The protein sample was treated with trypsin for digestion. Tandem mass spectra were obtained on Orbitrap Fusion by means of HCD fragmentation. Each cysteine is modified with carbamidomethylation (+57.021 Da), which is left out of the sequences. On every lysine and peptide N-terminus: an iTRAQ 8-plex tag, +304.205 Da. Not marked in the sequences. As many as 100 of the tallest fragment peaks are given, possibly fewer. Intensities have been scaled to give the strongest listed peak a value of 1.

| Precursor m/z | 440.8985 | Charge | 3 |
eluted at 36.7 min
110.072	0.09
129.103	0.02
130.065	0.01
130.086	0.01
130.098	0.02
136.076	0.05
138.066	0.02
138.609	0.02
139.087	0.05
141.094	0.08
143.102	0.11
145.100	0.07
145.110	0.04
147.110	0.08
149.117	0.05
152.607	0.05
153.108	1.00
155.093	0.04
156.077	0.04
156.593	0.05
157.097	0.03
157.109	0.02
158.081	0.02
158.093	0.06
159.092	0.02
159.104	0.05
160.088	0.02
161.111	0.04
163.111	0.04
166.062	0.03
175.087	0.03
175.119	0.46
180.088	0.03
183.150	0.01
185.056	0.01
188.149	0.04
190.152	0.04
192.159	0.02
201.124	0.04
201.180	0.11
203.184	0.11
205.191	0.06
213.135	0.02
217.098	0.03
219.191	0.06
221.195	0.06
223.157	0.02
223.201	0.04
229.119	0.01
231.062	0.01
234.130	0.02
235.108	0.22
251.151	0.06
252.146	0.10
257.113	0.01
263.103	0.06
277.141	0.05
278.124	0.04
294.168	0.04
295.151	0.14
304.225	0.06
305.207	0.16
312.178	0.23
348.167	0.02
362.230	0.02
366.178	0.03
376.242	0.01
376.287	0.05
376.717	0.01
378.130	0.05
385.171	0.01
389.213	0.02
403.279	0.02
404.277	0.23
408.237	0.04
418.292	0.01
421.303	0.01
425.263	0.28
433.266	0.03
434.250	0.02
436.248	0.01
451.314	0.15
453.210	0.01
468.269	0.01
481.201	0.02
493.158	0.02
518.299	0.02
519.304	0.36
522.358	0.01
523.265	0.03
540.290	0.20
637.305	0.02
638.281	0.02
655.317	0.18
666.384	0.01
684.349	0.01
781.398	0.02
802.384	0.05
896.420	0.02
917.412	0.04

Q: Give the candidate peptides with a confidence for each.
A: {"VDFDDIHR": "very strong, 99%"}

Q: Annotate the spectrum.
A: H immonium (110.072), y2++ (156.593), y1-H2O+ (157.109), y1-NH3+ (158.093), y1+ (175.119), y3++ (213.135), y2-H2O+ (294.168), y2-NH3+ (295.151), y2+ (312.178), internal DIH (366.178), a1+ (376.287), internal DFD (378.130), y3-NH3+ (408.237), y3+ (425.263), internal DDIH (481.201), internal DFDD (493.158), b2+ (519.304), y4-NH3+ (523.265), y4+ (540.290), y5-H2O+ (637.305), y5+ (655.317), b4+ (781.398), y6+ (802.384), y7+ (917.412)

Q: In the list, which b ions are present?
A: b2 and b4.